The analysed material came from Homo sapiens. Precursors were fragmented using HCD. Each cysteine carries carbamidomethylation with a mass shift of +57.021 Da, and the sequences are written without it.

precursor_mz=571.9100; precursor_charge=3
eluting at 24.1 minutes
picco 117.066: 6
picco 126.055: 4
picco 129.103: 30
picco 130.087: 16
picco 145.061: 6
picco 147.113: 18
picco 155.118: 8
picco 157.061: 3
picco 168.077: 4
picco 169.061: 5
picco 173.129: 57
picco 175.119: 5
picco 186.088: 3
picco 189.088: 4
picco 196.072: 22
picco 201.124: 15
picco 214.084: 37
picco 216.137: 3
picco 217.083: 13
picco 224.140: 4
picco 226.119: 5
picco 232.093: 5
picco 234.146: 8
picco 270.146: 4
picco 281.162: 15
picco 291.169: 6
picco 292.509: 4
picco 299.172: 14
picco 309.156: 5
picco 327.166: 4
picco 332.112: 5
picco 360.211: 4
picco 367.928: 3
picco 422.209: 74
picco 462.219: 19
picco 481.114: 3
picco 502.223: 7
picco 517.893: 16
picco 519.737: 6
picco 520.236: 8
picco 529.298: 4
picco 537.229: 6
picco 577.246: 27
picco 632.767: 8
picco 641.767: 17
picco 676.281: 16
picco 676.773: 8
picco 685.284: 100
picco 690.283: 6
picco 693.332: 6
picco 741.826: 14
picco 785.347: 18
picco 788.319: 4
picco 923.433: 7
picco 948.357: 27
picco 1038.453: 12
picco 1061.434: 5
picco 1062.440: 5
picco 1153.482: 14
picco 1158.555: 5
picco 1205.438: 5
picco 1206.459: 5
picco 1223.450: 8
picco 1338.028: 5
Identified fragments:
685.284  y12++
422.209  y4
173.129  int SL-CO
214.084  b3-H2O
129.103  y1-H2O
577.246  y10++
462.219  y8++
147.113  y1
785.347  y14++
641.767  y11++
130.087  y1-NH3
676.281  b7
201.124  int SL
1153.482  y10
741.826  y13++
217.083  int SE
1038.453  y9
234.146  y2
520.236  y9++ isotope
632.767  y11-H2O++
676.773  y12-NH3++
923.433  y8
693.332  y6
117.066  a2
519.737  y9++
291.169  y3
145.061  b2
332.112  int SED
232.093  b3
327.166  b4-H2O
189.088  int SE-CO
216.137  y2-H2O
Proposed peptide: GSSLSEDDTERDMGSK (strong)
Chemical formula: C65H108N20O32S
Calculated monoisotopic mass: 1712.7159 Da
Error: -4.5 ppm
Bond coverage: 12 of 15
Protein match: PWWP domain-containing DNA repair factor 3A (PWWP3A, Q2TAK8)
Observed mass: 1712.708 Da
Residues the ladder does not order: G1-S2, T9-E10, R11-D12